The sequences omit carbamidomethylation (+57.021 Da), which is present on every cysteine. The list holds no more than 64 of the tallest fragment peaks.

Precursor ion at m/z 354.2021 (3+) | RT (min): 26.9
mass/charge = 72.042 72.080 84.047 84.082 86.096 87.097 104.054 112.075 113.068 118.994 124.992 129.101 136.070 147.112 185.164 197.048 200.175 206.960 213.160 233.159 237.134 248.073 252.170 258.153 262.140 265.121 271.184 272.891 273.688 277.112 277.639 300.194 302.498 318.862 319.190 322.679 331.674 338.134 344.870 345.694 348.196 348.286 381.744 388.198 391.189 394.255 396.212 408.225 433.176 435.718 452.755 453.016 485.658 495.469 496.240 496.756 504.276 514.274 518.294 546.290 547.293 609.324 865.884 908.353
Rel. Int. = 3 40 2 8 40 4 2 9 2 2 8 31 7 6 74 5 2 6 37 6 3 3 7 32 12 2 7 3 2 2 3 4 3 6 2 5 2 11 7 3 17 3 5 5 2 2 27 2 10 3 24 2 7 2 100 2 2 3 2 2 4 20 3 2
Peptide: K[Formyl]LFESRPR
Estimated confidence: very low
Other candidates: [Formyl]-KLFESRPR (very low)
The doubt is over which residue is modified.
Fragment annotation for the first candidate: 86.096: L/I immonium; 129.101: a1; 252.170: b2-H2O; 258.153: y4^2+; 322.679: y5^2+; 348.196: prec-H2O^3+; 396.212: y6^2+; 452.755: y7^2+; 518.294: a4; 546.290: b4

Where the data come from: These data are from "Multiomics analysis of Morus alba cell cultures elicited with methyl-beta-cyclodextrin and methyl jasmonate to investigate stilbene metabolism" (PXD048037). Sample organism: Morus alba. Recorded for this sample: material: suspension culture cells; extract: total protein, phenol extraction, tryptic digest. enzyme=trypsin. How were the spectra acquired? On 6550 iFunnel Q-TOF LC/MS, using CID.